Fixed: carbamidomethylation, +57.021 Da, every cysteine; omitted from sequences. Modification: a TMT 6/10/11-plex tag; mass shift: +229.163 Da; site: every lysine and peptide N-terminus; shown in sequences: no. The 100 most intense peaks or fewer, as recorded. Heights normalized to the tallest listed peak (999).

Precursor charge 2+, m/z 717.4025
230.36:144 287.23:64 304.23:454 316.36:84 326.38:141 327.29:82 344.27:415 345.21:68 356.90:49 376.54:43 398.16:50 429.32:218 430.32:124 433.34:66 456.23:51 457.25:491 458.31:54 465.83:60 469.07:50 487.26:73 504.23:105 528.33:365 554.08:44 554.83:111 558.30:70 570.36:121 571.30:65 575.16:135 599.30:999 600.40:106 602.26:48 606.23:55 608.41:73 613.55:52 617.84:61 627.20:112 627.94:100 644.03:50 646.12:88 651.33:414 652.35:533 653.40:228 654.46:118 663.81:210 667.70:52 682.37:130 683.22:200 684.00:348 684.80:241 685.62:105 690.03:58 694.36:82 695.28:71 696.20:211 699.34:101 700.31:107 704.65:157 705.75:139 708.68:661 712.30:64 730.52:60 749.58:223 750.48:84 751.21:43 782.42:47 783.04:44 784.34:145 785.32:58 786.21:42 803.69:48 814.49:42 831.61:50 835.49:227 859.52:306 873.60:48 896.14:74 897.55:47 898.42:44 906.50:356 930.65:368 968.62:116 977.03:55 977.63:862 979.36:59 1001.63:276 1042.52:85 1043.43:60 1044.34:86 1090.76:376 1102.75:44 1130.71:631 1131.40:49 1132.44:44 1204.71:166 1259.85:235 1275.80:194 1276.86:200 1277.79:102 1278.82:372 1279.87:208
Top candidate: NIAAIFAAEER
Probability correct: 0.99
Formula: C61[13C]4H105N16[15N]O19; Calculated monoisotopic mass: 1432.7877 Da; Intensity explained: 49%; Taxon: Paratrimastix pyriformis; Observed mass: 1432.790 Da; Termini: one end was not made by the enzyme; Stretches of unproven order: I5-F6
Annotation:
y2-NH3: 287.23
y2: 304.23
a1: 316.36
b1: 344.27
a2: 429.32
y3: 433.34
b2: 457.25
b2 13C: 458.31
y4-NH3: 487.26
y4: 504.23
b3: 528.33
y5-NH3: 558.30
b4: 599.30
b4 13C: 600.40
precursor-H2O(2+): 708.68
a6: 831.61
y7: 835.49
b6: 859.52
y8: 906.50
b7: 930.65
y9: 977.63
b8: 1001.63
y10: 1090.76
a9: 1102.75
b9: 1130.71
b10: 1259.85

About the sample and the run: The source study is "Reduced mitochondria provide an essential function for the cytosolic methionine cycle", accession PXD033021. The sample analysed here came from Paratrimastix pyriformis. Recorded for this sample: material: cells; tmt channels: differential centrifugation subcellular fractions (LOPIT). Proteins were digested with trypsin. Instrument = Orbitrap Fusion; fragmentation = CID. Low-resolution MS/MS; allow 0.5 m/z on fragment masses.